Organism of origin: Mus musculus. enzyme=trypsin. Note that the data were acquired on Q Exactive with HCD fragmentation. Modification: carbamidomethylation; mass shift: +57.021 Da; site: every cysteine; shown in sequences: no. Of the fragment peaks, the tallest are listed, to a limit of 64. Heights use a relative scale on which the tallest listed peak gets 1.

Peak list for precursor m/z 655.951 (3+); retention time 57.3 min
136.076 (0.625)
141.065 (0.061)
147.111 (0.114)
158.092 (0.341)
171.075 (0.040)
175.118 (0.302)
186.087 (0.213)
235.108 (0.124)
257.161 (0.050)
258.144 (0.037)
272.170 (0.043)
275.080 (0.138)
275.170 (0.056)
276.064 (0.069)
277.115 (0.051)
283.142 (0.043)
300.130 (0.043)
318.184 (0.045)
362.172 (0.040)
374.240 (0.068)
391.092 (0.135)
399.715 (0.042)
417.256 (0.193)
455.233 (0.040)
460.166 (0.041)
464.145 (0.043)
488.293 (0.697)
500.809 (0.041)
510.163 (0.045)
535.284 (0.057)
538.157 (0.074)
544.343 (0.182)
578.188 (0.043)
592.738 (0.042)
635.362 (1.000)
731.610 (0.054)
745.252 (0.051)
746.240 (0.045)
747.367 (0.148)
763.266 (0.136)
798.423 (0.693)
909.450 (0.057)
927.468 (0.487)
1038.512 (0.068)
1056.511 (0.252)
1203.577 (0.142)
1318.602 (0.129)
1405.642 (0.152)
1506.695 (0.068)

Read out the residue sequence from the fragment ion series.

Given a precursor m/z of 655.951 and a charge of 3+, the neutral mass equals 1964.831 Da.

The y-ion series, read from the C-terminus, with a start of 19.018 (water plus a proton):
y1 175.118: +156.100 = R
y(n) 417.256: +242.138 = a gap that may be E + L/I, or K + N (this step gives no order)
y(n) 488.293: +71.037 = A
y(n) 635.362: +147.069 = F
y(n) 798.423: +163.061 = Y
y(n) 927.468: +129.045 = E
y(n) 1056.511: +129.043 = E
y(n) 1203.577: +147.066 = F
y(n) 1318.602: +115.025 = D
y(n) 1405.642: +87.040 = S
y(n) 1506.695: +101.053 = T
From the final y ion to the whole peptide (MH+): 459.14 = unidentified residues

The b series goes from the N-terminus, and its starting value is a proton (1.007):
b2 186.087: +185.080 = a gap that may be A + N, or G + Q (this step gives no order)
b3 300.130: +114.043 = N
b(n) 763.266: +463.136 = unidentified residues

Given the precursor mass, the b ion at 300.130 and the y ion at 1506.695 break bonds that are 160.02 apart: C(+57.02)

That gives [185.080]NCTSDFEEYFA[242.138]R; these steps do not settle the rest.

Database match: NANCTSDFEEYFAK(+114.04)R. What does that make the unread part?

185.080: NA, 185.080 by calculation
242.138: K(+114.04), 242.138 by calculation
Calculated mass 1964.832 Da; observed 1964.831 Da.

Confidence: 99%
Ion assignments:
- immonium Y, 136.08
- a2, 158.09
- y1, 175.12
- b2, 186.09
- int. NC, 275.08
- int. FE, 277.12
- b3, 300.13
- y4^2, 318.18
- y5^2, 399.72
- y2, 417.26
- y6-H2O^2, 455.23
- int. CTSD, 464.15
- y3, 488.29
- y4, 635.36
- b7-H2O, 745.25
- b7-NH3, 746.24
- b7, 763.27
- y5, 798.42
- y6-H2O, 909.45
- y6, 927.47
- y7, 1056.51
- y8, 1203.58
- y9, 1318.60
- y10, 1405.64
- y11, 1506.70